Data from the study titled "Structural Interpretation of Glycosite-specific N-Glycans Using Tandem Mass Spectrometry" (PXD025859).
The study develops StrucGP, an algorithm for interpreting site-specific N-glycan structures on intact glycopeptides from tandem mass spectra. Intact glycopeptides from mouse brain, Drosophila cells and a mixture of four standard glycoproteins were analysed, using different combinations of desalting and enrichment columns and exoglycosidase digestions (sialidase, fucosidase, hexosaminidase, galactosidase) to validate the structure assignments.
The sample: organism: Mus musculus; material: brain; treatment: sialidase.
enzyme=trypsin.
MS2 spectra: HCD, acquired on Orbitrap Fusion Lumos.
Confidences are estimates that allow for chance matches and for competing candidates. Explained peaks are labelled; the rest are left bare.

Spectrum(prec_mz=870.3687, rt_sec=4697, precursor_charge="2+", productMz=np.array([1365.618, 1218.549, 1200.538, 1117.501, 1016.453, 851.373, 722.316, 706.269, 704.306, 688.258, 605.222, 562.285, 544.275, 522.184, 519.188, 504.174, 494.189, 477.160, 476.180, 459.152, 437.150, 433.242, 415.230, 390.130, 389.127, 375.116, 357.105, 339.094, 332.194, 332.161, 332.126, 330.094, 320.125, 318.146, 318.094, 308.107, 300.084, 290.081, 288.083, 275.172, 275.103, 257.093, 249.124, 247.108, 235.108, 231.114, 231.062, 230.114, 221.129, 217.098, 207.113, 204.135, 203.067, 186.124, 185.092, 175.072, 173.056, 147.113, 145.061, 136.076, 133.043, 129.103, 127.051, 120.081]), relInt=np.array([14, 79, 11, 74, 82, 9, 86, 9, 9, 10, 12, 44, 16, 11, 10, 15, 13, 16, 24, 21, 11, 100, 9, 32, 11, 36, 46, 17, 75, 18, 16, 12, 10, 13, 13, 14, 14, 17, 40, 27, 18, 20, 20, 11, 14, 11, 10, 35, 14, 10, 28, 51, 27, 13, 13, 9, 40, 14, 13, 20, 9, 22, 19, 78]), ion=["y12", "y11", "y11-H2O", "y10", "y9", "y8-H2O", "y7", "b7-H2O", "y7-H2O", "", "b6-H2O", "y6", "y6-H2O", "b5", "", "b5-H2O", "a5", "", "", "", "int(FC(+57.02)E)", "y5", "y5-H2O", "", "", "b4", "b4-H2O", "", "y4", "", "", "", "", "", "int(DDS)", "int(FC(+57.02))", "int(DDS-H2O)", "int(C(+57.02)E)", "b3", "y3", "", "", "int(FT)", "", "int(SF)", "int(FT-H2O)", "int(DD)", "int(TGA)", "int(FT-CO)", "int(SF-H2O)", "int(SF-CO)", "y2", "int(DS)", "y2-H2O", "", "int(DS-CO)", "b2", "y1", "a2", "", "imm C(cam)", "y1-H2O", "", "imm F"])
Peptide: GDDSFTTFFC(+57.02)ETGAGK [confident]
Modified residues: carbamidomethylation on C10; Theoretical neutral mass: 1738.7145 Da; Specificity: one end was not made by the enzyme; Order not shown by the fragments: G1-D2